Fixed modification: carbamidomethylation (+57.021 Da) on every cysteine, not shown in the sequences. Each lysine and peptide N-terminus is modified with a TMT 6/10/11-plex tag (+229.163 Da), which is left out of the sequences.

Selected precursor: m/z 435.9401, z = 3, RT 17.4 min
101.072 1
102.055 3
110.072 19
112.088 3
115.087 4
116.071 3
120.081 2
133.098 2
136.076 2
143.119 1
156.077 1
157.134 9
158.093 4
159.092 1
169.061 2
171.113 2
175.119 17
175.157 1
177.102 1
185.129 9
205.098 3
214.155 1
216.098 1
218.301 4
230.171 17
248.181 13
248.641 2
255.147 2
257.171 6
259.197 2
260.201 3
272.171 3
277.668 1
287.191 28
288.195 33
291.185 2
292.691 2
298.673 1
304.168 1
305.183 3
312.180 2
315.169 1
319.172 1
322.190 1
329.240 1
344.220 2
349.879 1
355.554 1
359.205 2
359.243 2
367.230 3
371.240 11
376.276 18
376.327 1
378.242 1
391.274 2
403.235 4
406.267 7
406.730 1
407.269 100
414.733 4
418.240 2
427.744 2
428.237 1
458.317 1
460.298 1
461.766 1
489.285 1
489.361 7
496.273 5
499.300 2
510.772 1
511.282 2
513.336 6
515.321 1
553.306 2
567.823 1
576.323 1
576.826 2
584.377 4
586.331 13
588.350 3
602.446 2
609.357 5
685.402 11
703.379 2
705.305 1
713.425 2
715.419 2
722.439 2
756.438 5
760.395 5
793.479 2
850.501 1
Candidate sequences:
1) HELLAHK | highly likely
Modifications: only the fixed ones
Precursor mass error: +1.1 ppm
Explained intensity: 20%
Backbone bonds with an ion: 6 of 6
Protein's organism: Rattus norvegicus
Observed mass: 1304.798 Da
Ion assignments:
376.276 y1
513.336 y2
257.171 y2^2+
584.377 y3
292.691 y3^2+
367.230 b1
496.273 b2
248.641 b2^2+
609.357 b3
305.183 b3^2+
722.439 b4
793.479 b5
102.055 Imm-E
110.072 Imm-H
230.171 tag ion

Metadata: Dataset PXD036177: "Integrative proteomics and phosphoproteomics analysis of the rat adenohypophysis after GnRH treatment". The biological source of the sample is Rattus norvegicus. Sample conditions: material: adenohypophysis; multiplexed conditions: negative control and GnRH (gonadorelin) treated. Protease for the digest: trypsin. Setup: Q Exactive HF, HCD.